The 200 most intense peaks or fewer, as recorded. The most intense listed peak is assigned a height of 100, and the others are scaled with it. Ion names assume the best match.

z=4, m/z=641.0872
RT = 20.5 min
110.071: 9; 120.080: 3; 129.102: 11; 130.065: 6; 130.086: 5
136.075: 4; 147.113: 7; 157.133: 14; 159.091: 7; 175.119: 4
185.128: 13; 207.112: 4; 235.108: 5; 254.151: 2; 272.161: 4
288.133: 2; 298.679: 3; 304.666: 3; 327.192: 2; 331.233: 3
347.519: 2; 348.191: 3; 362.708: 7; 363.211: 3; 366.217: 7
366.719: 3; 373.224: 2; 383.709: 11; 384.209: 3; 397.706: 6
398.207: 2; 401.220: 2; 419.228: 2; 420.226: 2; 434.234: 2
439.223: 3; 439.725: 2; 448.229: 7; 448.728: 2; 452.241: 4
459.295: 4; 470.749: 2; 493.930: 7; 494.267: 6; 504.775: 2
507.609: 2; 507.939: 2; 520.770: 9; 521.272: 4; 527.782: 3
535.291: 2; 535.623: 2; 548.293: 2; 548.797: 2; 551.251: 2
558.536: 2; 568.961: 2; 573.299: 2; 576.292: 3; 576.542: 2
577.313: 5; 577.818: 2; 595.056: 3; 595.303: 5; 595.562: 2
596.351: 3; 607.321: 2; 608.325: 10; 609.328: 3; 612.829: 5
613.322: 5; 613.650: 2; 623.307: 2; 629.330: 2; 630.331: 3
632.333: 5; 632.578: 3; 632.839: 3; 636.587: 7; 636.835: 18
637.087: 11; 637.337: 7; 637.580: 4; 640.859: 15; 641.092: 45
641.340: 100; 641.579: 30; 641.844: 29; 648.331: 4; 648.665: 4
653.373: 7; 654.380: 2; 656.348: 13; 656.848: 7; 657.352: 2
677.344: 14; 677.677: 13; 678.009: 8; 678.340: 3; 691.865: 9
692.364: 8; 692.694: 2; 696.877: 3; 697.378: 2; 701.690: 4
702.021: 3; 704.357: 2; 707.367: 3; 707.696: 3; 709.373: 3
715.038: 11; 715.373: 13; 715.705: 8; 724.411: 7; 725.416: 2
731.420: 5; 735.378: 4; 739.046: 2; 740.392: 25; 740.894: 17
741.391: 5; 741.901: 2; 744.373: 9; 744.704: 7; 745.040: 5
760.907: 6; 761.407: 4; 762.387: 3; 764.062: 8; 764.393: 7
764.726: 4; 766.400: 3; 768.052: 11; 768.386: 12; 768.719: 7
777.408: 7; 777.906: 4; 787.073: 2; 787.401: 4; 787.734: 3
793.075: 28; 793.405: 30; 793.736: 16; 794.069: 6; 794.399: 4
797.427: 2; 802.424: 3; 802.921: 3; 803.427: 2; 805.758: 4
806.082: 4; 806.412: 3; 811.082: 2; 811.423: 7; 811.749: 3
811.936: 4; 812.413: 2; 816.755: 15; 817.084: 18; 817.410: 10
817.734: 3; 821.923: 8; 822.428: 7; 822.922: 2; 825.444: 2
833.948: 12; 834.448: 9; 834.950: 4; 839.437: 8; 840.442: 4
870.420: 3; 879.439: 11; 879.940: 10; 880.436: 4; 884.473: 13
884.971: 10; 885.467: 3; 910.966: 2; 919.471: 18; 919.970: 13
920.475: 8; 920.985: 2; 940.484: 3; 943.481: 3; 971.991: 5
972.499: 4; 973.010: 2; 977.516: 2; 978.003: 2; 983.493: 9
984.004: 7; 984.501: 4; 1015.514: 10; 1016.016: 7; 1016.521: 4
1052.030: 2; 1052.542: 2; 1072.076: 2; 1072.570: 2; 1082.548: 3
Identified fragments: 147.113 y1; 331.233 y3; 459.295 y4; 596.351 y5; 298.679 y5 2+; 653.373 y6; 327.192 y6 2+; 724.411 y7; 362.708 y7 2+; 839.437 y8; 420.226 y8 2+; 940.484 y9; 470.749 y9 2+; 777.408 y14 2+; 833.948 y15 2+; 884.473 y16 2+; 977.516 y17 2+; 608.325 b5; 304.666 b5 2+; 397.706 b6 2+; 448.229 b7 2+; 504.775 b8 2+; 696.877 b11 2+; 760.907 b12 2+; 507.609 b12 3+; 811.423 b13 2+; 919.471 b15 2+; 613.322 b15 3+; 983.493 b17 2+; 1052.030 b18 2+; 701.690 b18 3+; 744.373 b19 3+; 768.052 b20 3+; 805.758 b21 3+; 129.102 y1-H2O; 130.086 y1-NH3; 576.292 y11-H2O 2+; 825.444 y15-NH3 2+; 439.223 b7-H2O 2+; 802.424 b13-H2O 2+; 910.966 b15-NH3 2+; 636.587 p-H2O 4+; 636.835 p-NH3 4+; 641.092 p 4+; 401.220 internal WTL; 110.071 imm. H; 159.091 imm. W; 363.211 y7 2+ M+1; 398.207 b6 2+ M+1; 439.725 b7-H2O 2+ M+1; 448.728 b7 2+ M+1; 507.939 b12 3+ M+1; 609.328 b5 M+1; 637.087 p-NH3 4+ M+1; 637.337 p-NH3 4+ M+2; 641.340 p 4+ M+1; 654.380 y6 M+1; 697.378 b11 2+ M+1; 702.021 b18 3+ M+1; 725.416 y7 M+1; 744.704 b19 3+ M+1; 745.040 b19 3+ M+2; 761.407 b12 2+ M+1; 768.386 b20 3+ M+1; 768.719 b20 3+ M+2; 777.906 y14 2+ M+1; 802.921 b13-H2O 2+ M+1; 803.427 b13-H2O 2+ M+2; 834.448 y15 2+ M+1; 834.950 y15 2+ M+2; 840.442 y8 M+1; 884.971 y16 2+ M+1; 885.467 y16 2+ M+2; 919.970 b15 2+ M+1; 920.475 b15 2+ M+2
Interpretation: HRVTNWTLLRDQTTDAGHQALK
ID confidence: very strong, 99%
Next best: none
Elemental formula: C110H177N37O34
Calculated mass: 2560.3259 Da
Intensity explained: 43%
Protein: Sulfatase (Amuc_1755, B2UML7)
Position in protein: 113-134
Organism: Akkermansia muciniphila
Stretches of unproven order: H1-N5, L9-D11

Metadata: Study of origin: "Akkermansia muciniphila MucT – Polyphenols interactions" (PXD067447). The origin of the sample is Akkermansia muciniphila ATCC BAA-835. Sample details: strain: MucT (ATCC BAA-835); material: cells; medium: basal medium; treatment: vehicle control; time: 12 h. The sample was digested using trypsin. Recorded with HCD fragmentation (instrument: Orbitrap Exploris 480).